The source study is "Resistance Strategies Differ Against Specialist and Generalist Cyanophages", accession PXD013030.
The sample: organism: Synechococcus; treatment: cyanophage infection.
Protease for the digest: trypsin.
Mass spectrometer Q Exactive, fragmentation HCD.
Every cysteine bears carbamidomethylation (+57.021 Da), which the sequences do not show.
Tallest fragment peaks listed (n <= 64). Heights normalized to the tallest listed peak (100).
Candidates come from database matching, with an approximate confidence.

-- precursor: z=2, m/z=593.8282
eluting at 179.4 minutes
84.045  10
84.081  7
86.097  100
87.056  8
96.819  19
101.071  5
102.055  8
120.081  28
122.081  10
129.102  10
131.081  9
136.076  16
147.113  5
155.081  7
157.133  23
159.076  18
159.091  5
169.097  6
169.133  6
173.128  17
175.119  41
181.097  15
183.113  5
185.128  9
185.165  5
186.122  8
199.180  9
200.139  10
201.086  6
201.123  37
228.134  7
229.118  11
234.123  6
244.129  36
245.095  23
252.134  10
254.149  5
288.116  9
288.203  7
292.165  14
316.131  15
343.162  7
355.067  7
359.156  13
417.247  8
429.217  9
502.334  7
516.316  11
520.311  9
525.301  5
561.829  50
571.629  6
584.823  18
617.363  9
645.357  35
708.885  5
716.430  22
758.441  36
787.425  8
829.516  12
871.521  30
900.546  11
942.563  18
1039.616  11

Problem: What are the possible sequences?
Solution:
1. M[+15.9949]PALLEVLER [high]

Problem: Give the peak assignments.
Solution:
Imm-E-H2O 84.045
Imm-L/I 86.097
Imm-E 102.055
y1 175.119
b2-CH4SO 181.097
b2 245.095
b3-CH4SO 252.134
b3 316.131
y3 417.247
b4 429.217
y4 516.316
y9²⁺ 520.311
precursor-CH4SO²⁺ 561.829
precursor-H2O²⁺ 584.823
y5 645.357
y6 758.441
y7 871.521
y8 942.563
y9 1039.616

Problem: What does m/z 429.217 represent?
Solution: You are looking at b4 at m/z 429.217, which corresponds to the first 4 residues (MPAL), charge 1+.

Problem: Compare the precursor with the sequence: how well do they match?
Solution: The m/z calculates to 593.8286, so the error is -0.8 ppm.